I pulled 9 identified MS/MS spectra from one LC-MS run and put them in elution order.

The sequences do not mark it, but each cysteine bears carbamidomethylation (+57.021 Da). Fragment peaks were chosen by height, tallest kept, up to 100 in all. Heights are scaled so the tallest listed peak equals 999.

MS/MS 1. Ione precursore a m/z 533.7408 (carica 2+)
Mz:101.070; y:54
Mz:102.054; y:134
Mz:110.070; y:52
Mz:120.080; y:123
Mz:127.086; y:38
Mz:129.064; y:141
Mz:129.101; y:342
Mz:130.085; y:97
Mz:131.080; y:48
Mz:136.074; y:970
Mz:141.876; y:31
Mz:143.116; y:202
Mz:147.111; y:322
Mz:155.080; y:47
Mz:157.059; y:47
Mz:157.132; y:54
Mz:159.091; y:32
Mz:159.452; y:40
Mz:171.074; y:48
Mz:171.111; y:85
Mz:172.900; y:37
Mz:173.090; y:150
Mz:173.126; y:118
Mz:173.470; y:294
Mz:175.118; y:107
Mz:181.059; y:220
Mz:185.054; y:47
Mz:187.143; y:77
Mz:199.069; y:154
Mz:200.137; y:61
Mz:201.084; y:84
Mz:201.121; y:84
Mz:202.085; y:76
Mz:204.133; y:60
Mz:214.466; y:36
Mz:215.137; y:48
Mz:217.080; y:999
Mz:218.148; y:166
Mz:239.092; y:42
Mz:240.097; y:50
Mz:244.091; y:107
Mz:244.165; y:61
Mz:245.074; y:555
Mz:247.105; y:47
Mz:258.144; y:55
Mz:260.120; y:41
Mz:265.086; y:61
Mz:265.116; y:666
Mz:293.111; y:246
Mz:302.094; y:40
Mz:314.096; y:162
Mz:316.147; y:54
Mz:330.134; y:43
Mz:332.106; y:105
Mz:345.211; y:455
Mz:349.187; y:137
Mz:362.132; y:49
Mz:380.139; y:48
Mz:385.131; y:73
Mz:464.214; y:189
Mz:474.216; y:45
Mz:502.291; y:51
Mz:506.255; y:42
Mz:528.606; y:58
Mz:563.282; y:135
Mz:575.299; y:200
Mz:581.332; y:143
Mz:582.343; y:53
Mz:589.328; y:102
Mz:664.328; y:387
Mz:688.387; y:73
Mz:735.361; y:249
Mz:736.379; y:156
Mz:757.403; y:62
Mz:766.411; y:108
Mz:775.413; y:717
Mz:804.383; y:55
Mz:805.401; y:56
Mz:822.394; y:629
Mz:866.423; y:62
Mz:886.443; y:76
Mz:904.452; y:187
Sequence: DESATVDMAK [firm]
Peak labels: Imm-E 102.054 | y1-H2O 129.101 | y1-NH3 130.085 | y1 147.111 | y2-H2O 200.137 | y2-NH3 201.121 | a2 217.080 | y2 218.148 | b2 245.074 | int SAT 260.120 | b3-H2O 314.096 | int TVD 316.147 | b3 332.106 | y3 349.187 | b4-H2O 385.131 | y4 464.214 | y5 563.282 | y6 664.328 | y7 735.361 | y8-H2O 804.383 | y8 822.394

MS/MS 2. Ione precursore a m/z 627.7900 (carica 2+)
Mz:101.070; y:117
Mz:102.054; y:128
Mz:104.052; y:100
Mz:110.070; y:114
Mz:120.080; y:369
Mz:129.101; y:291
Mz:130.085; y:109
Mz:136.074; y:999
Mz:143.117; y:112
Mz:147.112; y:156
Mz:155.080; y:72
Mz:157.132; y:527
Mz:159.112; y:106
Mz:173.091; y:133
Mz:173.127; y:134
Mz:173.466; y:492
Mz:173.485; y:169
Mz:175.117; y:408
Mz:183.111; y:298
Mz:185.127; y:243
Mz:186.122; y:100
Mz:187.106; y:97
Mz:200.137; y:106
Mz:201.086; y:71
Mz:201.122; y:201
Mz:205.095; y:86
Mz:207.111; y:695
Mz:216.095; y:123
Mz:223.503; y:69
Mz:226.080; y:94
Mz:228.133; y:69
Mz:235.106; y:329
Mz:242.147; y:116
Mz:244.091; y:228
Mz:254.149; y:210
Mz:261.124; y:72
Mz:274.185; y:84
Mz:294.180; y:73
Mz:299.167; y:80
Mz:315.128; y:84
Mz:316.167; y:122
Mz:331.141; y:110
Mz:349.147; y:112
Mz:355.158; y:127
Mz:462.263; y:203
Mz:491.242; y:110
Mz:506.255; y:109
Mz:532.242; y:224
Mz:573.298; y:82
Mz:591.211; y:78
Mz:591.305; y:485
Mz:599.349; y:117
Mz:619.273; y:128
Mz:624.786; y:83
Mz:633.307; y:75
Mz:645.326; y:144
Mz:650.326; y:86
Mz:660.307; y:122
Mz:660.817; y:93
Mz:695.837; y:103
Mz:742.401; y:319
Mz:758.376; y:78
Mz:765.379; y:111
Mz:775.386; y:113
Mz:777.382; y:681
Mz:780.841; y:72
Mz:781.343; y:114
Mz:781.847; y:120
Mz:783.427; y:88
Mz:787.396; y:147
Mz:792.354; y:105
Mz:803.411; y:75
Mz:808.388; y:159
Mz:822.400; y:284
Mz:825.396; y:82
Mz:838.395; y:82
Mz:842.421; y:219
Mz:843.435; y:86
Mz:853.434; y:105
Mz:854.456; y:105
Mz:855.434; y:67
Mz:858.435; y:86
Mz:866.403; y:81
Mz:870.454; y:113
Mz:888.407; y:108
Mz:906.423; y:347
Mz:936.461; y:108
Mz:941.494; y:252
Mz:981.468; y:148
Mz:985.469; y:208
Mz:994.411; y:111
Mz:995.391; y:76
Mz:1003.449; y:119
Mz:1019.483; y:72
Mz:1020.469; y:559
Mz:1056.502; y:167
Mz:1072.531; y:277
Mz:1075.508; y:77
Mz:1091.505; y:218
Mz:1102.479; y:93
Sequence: YANEWETSVR [firm]
Peak labels: Imm-E 102.054 | Imm-Y 136.074 | y1 175.117 | a2 207.111 | b2 235.106 | y2 274.185 | int ANE 315.128 | b3-H2O 331.141 | b3 349.147 | y4 462.263 | y5-H2O 573.298 | y5 591.305 | p-NH3 2+ 619.273 | y6 777.382 | y7-H2O 888.407 | y7 906.423 | y8 1020.469 | y9 1091.505

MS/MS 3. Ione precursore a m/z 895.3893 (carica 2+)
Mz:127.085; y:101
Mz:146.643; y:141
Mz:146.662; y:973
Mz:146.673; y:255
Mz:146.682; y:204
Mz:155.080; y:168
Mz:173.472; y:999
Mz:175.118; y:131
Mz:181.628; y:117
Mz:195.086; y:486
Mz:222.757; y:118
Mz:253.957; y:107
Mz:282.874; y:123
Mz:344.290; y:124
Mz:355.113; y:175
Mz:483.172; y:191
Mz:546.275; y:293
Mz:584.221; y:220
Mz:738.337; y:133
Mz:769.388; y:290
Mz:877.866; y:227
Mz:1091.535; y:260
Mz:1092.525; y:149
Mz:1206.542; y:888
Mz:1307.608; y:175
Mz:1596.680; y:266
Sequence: GHCQTPGEYWLGNDR [good]
Peak labels: y1 175.118 | b2 195.086 | b3 355.113 | b4 483.172 | b5 584.221 | y10 1206.542 | y11 1307.608

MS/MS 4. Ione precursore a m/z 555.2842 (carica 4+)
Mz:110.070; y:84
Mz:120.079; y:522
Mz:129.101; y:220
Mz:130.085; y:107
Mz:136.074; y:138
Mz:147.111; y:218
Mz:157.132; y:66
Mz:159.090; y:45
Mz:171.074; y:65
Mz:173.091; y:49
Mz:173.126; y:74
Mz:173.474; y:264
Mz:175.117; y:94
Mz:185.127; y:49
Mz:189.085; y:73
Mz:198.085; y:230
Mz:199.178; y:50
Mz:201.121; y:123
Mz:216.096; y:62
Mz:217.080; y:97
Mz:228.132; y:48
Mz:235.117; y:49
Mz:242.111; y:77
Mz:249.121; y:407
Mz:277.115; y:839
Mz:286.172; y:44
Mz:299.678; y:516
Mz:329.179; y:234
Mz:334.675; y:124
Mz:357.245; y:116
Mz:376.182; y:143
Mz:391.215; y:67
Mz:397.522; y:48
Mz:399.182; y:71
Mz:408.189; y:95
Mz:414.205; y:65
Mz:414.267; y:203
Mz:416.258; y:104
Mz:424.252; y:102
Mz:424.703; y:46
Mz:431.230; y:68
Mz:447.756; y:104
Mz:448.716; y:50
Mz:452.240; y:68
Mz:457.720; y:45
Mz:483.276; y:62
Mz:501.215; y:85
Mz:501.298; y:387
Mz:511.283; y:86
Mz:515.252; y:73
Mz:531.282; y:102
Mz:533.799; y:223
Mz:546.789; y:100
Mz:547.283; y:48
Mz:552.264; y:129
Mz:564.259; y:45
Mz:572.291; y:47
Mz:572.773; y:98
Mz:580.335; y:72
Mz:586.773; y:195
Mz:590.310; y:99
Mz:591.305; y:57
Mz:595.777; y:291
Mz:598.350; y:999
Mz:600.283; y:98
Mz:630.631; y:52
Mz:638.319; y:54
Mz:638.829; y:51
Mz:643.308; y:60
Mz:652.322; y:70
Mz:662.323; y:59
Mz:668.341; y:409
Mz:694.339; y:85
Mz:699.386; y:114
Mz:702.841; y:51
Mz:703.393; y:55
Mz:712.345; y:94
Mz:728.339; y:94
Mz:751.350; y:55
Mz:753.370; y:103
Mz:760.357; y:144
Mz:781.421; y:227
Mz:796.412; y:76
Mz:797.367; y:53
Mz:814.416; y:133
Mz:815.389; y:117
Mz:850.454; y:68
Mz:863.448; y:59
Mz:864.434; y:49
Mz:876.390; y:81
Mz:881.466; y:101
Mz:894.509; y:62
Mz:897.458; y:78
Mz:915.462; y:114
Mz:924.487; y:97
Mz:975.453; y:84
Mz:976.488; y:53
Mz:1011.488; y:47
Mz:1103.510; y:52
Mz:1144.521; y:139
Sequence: FEVPHEHVQSLTDTPSGPLK [firm]
Peak labels: Imm-H 110.070 | Imm-F 120.079 | y1-H2O 129.101 | y1-NH3 130.085 | y1 147.111 | int SL-CO 173.126 | int TD-CO 189.085 | int QS-H2O 198.085 | int SL 201.121 | int QS 216.096 | int TD 217.080 | int VQ 228.132 | int PH 235.117 | int PSG 242.111 | a2 249.121 | b2 277.115 | y6 2+ 299.678 | int QSL 329.179 | y3 357.245 | b3 376.182 | b10 3+ 397.522 | y4 414.267 | int PHEH 501.215 | y5 501.298 | b9 2+ 552.264 | y6-H2O 580.335 | b10-H2O 2+ 586.773 | b10 2+ 595.777 | y6 598.350 | int PHEHV 600.283 | b11-H2O 2+ 643.308 | b11 2+ 652.322 | b12 2+ 702.841 | int PHEHVQ 728.339 | b13-H2O 2+ 751.350 | b13 2+ 760.357 | y8-H2O 796.412 | y8 814.416 | y16-H2O 2+ 864.434 | b7 876.390 | y9-H2O 897.458 | y9 915.462 | b8 975.453 | b9 1103.510

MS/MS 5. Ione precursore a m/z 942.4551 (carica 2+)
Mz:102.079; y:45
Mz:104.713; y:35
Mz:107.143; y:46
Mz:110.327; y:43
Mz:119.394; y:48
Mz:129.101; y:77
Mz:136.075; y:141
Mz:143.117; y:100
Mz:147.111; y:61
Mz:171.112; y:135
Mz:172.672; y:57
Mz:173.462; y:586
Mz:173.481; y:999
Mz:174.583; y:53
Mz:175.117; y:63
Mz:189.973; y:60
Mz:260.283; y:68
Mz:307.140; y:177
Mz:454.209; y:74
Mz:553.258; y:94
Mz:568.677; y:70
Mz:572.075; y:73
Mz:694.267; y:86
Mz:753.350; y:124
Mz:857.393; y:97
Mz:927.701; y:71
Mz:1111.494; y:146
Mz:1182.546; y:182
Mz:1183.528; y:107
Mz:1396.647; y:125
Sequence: GLESTTLADKDGEIFCK [good]
Peak labels: y1-H2O 129.101 | a2 143.117 | y1 147.111 | b2 171.112 | y2 307.140 | y3 454.209 | y6 753.350 | y15 2+ 857.393 | y9 1111.494 | y10 1182.546 | y12 1396.647

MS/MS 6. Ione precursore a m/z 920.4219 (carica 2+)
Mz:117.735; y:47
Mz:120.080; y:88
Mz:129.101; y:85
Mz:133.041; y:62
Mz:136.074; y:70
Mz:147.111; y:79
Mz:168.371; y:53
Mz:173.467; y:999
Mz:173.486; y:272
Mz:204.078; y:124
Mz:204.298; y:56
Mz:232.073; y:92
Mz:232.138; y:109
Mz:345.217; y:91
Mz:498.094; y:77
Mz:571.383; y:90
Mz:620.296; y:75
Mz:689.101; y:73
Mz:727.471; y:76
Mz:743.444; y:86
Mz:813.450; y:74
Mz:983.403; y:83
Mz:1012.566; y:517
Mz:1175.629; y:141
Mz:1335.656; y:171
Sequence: CAEGSCYPATGDLLIGR [good]
Peak labels: a1 133.041 | Imm-Y 136.074 | a2 204.078 | b2 232.073 | y2 232.138 | y3 345.217 | y5 571.383 | y10 1012.566 | y11 1175.629 | y12 1335.656

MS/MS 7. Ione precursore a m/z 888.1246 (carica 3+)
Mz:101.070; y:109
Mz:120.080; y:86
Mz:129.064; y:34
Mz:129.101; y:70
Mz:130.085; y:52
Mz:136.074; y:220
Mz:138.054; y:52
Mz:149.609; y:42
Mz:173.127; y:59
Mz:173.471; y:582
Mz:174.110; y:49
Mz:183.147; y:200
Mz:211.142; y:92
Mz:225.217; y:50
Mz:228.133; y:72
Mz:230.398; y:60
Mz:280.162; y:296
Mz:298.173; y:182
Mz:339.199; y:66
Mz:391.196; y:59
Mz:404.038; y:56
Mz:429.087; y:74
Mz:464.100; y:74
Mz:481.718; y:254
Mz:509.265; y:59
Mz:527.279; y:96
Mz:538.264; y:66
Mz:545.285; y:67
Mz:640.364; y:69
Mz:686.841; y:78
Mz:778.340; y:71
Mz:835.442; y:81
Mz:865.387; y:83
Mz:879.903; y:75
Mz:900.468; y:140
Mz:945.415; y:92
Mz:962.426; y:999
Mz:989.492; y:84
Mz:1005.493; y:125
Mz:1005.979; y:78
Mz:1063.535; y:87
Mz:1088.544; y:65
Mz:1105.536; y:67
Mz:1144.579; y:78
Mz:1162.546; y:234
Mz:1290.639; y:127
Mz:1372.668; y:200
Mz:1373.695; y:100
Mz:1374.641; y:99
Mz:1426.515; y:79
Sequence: LSTAATLNQYVQPISLPSGCANAGTK [good]
Peak labels: Imm-Q 101.070 | int AG 129.064 | y1-H2O 129.101 | y1-NH3 130.085 | Imm-Y 136.074 | a2 173.127 | int PI-CO 183.147 | int PI 211.142 | int LN 228.133 | int PIS-H2O 280.162 | int PIS 298.173 | int QPI 339.199 | int QYV 391.196 | y10 2+ 481.718 | b6-H2O 527.279 | y11 2+ 538.264 | b6 545.285 | b7-H2O 640.364 | y14 2+ 686.841 | y8 778.340 | y9 865.387 | b9 900.468 | y10-NH3 945.415 | y10 962.426 | b10 1063.535 | b11-H2O 1144.579 | y12 1162.546 | b12 1290.639 | y14 1372.668

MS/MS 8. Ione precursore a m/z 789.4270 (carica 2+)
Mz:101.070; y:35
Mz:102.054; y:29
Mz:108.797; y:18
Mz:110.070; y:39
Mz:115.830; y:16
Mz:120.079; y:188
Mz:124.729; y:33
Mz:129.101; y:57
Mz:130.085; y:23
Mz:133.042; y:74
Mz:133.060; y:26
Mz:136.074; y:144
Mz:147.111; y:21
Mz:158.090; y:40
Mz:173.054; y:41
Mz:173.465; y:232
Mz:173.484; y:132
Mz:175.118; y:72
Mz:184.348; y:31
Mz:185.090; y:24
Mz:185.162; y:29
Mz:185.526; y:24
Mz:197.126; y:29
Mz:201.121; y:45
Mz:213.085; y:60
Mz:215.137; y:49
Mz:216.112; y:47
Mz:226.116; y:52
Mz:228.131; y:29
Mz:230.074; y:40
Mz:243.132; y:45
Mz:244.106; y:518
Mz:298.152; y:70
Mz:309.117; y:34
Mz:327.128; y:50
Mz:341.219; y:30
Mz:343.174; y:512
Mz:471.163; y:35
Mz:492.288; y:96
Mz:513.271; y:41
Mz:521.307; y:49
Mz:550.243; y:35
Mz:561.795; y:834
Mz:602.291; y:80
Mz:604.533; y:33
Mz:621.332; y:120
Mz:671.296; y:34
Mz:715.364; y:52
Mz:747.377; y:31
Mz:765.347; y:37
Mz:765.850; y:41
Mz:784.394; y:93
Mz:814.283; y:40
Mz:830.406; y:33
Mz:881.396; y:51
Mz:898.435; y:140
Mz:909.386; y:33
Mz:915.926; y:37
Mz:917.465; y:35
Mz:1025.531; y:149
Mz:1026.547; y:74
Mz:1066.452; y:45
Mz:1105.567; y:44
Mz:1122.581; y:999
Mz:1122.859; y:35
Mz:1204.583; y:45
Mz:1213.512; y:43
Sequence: GWVIPPVNIPENSR [firm]
Peak labels: Imm-E 102.054 | y1-NH3 158.090 | y1 175.118 | int PV 197.126 | a2 216.112 | int NI 228.131 | b2 244.106 | b3 343.174 | y9 2+ 513.271 | int PPVNI 521.307 | y10 2+ 561.795 | y5 602.291 | y6 715.364 | y9 1025.531 | y10 1122.581

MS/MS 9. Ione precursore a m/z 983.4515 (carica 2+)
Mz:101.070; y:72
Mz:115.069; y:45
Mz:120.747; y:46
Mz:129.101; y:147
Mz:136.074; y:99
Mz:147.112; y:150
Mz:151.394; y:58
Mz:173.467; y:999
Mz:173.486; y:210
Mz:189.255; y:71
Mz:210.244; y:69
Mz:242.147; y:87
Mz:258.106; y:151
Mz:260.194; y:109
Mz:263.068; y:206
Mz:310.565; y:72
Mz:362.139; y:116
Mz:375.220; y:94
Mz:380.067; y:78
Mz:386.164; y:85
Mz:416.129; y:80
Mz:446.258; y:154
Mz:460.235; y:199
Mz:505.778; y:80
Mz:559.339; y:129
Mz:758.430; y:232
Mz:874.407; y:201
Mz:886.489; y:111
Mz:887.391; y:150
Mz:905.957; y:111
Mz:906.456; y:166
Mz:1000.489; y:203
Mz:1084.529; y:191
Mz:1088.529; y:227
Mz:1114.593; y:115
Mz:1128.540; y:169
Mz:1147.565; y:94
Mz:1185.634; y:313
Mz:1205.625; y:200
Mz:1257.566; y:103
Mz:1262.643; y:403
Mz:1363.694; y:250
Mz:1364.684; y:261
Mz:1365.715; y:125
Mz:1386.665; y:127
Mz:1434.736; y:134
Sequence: DM(ox)VYEEVPLPWMPSEK [good]
Peak labels: y1-H2O 129.101 | Imm-Y 136.074 | y1 147.112 | b2 263.068 | b3 362.139 | y4 460.235 | y7 874.407 | y9 1084.529
Further peaks fit a co-eluting peptide: ASTDSAATGPISDMFNIIR [z=2] - y10 1205.625 | y11 1262.643 | y12 1363.694 | y13 1434.736

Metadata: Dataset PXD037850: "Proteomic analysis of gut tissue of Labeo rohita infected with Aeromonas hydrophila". Sample species: Labeo rohita. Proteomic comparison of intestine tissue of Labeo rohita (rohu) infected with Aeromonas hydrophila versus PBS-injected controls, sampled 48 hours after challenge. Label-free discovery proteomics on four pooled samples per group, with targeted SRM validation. Experimental condition: material: intestine tissue; treatment: vehicle (PBS injection); time: 48 hours post infection. Protease: trypsin. The fragmentation method was HCD, and the measurements were made on Orbitrap Fusion.